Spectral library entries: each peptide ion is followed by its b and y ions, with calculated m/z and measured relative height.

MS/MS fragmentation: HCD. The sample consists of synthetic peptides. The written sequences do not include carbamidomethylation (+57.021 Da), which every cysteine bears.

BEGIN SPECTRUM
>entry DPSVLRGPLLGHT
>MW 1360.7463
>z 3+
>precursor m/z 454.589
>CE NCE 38
M/Z | relative abundance | assignment
----- | ----- | -----
120.066 | 26.8 | y1
213.087 | 57.3 | b2
257.124 | 100.0 | y2
300.119 | 36.6 | b3
314.146 | 63.4 | y3
319.187 | 7.3 | y6++
399.187 | 2.4 | b4
425.748 | 18.3 | y8++
427.230 | 40.2 | y4
482.290 | 54.9 | y9++
524.811 | 34.2 | b10++
531.825 | 25.6 | y10++
540.314 | 11.0 | y5
575.341 | 81.7 | y11++
637.367 | 3.7 | y6
694.388 | 13.4 | y7
850.489 | 3.7 | y8
935.531 | 4.9 | b9
963.573 | 11.0 | y9
END SPECTRUM

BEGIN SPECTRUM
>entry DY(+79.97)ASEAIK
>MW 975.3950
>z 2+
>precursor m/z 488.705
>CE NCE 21
M/Z | relative abundance | assignment
----- | ----- | -----
147.113 | 30.0 | y1
260.197 | 9.0 | y2
331.234 | 14.0 | y3
359.064 | 68.0 | b2
430.101 | 20.0 | b3
431.191 | 4.0 | y7++
460.277 | 9.0 | y4
517.133 | 4.0 | b4
547.309 | 38.0 | y5
618.346 | 100.0 | y6
646.176 | 3.0 | b5
717.213 | 13.0 | b6
830.297 | 8.0 | b7
861.375 | 4.0 | y7
END SPECTRUM

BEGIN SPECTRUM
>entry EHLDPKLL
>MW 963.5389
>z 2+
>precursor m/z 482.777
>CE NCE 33
M/Z | relative abundance | assignment
----- | ----- | -----
132.102 | 45.8 | y1
245.186 | 32.5 | y2
267.109 | 100.0 | b2
360.687 | 4.8 | b6++
373.281 | 14.5 | y3
380.193 | 32.5 | b3
417.229 | 8.4 | b7++
418.255 | 12.0 | y7++
470.334 | 80.7 | y4
495.220 | 90.4 | b4
585.361 | 6.0 | y5
592.273 | 8.4 | b5
698.445 | 6.0 | y6
720.367 | 10.8 | b6
END SPECTRUM

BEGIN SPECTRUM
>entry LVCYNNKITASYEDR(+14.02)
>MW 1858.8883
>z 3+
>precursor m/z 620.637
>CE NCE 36
M/Z | relative abundance | assignment
----- | ----- | -----
189.135 | 32.0 | y1
213.160 | 21.0 | b2
304.162 | 19.0 | y2
373.190 | 8.0 | b3
433.204 | 12.0 | y3
548.785 | 1.0 | y9++
596.267 | 15.0 | y4
662.828 | 3.0 | y11++
683.299 | 36.0 | y5
744.360 | 5.0 | y12++
754.337 | 38.0 | y6
764.340 | 2.0 | b6
824.375 | 17.0 | y13++
855.384 | 100.0 | y7
873.909 | 3.0 | y14++
892.435 | 2.0 | b7
968.468 | 52.0 | y8
1096.563 | 13.0 | y9
1210.606 | 6.0 | y10
1324.649 | 5.0 | y11
END SPECTRUM

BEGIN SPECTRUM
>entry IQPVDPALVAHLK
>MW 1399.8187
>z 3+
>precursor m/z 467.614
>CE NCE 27
M/Z | relative abundance | assignment
----- | ----- | -----
147.113 | 2.0 | y1
242.150 | 40.0 | b2
260.197 | 4.0 | y2
284.184 | 3.0 | y5++
340.726 | 4.0 | y6++
397.256 | 5.0 | y3
424.771 | 13.0 | y8++
468.293 | 16.0 | y4
482.285 | 14.0 | y9++
531.819 | 3.0 | y10++
553.298 | 11.0 | b5
567.361 | 22.0 | y5
580.345 | 100.0 | y11++
650.351 | 2.0 | b6
680.445 | 18.0 | y6
721.388 | 7.0 | b7
751.482 | 4.0 | y7
834.472 | 2.0 | b8
848.535 | 42.0 | y8
963.562 | 37.0 | y9
1062.631 | 6.0 | y10
END SPECTRUM

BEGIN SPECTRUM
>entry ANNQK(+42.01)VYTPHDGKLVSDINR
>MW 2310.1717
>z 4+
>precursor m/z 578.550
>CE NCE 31
M/Z | relative abundance | assignment
----- | ----- | -----
175.119 | 4.0 | y1
186.087 | 22.0 | b2
289.162 | 2.0 | y2
300.130 | 6.0 | b3
302.656 | 1.0 | y5++
352.190 | 1.0 | y6++
402.246 | 17.0 | y3
418.558 | 13.0 | y11+++
428.189 | 6.0 | b4
450.909 | 22.0 | y12+++
484.592 | 12.0 | y13+++
501.291 | 8.0 | y9++
517.273 | 10.0 | y4
538.946 | 10.0 | y14+++
558.804 | 9.0 | y10++
571.969 | 10.0 | y15+++
598.294 | 6.0 | b5
604.305 | 53.0 | y5
627.333 | 31.0 | y11++
628.671 | 18.0 | y16+++
671.357 | 2.0 | y17+++
675.013 | 1.0 | b18+++
675.860 | 100.0 | y12++
697.363 | 4.0 | b6
703.373 | 24.0 | y6
709.371 | 7.0 | y18+++
726.384 | 27.0 | y13++
807.915 | 61.0 | y14++
816.457 | 17.0 | y7
854.444 | 1.0 | b15++
857.450 | 38.0 | y15++
942.502 | 14.0 | y16++
944.552 | 1.0 | y8
1001.574 | 11.0 | y9
1116.601 | 8.0 | y10
1350.712 | 3.0 | y12
END SPECTRUM

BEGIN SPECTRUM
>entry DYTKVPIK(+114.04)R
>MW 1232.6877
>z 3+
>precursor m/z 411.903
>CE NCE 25
M/Z | relative abundance | assignment
----- | ----- | -----
175.119 | 7.0 | y1
279.098 | 14.0 | b2
314.200 | 38.0 | y4++
352.684 | 3.0 | b6++
363.735 | 4.0 | y5++
380.145 | 5.0 | b3
417.257 | 42.0 | y2
427.782 | 9.0 | y6++
478.306 | 58.0 | y7++
508.240 | 5.0 | b4
530.341 | 12.0 | y3
559.838 | 6.0 | y8++
607.309 | 20.0 | b5
627.394 | 100.0 | y4
704.361 | 5.0 | b6
726.462 | 28.0 | y5
END SPECTRUM

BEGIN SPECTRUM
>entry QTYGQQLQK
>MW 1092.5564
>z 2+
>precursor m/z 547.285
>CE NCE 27
M/Z | relative abundance | assignment
----- | ----- | -----
147.113 | 52.0 | y1
230.114 | 33.0 | b2
275.171 | 29.0 | y2
351.201 | 3.0 | y6++
388.255 | 23.0 | y3
393.177 | 4.0 | b3
432.732 | 46.0 | y7++
450.198 | 12.0 | b4
483.256 | 4.0 | y8++
516.314 | 35.0 | y4
578.257 | 4.0 | b5
644.373 | 17.0 | y5
701.394 | 96.0 | y6
706.315 | 2.0 | b6
819.400 | 3.0 | b7
864.457 | 100.0 | y7
947.458 | 4.0 | b8
965.505 | 19.0 | y8
END SPECTRUM

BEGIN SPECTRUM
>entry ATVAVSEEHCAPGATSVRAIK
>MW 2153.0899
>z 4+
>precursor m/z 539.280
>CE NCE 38
M/Z | relative abundance | assignment
----- | ----- | -----
147.113 | 33.0 | y1
173.092 | 58.0 | b2
272.160 | 17.0 | b3
337.221 | 4.0 | y6++
343.198 | 14.0 | b4
387.745 | 21.0 | y7++
487.335 | 6.0 | y4
500.301 | 38.0 | y10++
571.618 | 16.0 | y16+++
586.404 | 17.0 | y5
604.640 | 5.0 | y17+++
615.835 | 4.0 | y12++
673.436 | 58.0 | y6
684.364 | 22.0 | y13++
748.886 | 11.0 | y14++
774.483 | 62.0 | y7
845.520 | 17.0 | y8
856.923 | 51.0 | y16++
902.542 | 48.0 | y9
906.457 | 21.0 | y17++
941.976 | 13.0 | y18++
999.595 | 100.0 | y10
1070.632 | 33.0 | y11
1230.662 | 22.0 | y12
END SPECTRUM

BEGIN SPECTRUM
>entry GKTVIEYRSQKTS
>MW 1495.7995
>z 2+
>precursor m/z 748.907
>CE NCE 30
M/Z | relative abundance | assignment
----- | ----- | -----
186.124 | 37.5 | b2
287.171 | 12.5 | b3
386.240 | 37.5 | b4
499.324 | 25.0 | b5
556.291 | 12.5 | y9++
656.349 | 50.0 | y11++
706.384 | 37.5 | y6
869.448 | 62.5 | y7
998.490 | 100.0 | y8
1111.574 | 100.0 | y9
1210.643 | 25.0 | y10
1311.690 | 12.5 | y11
END SPECTRUM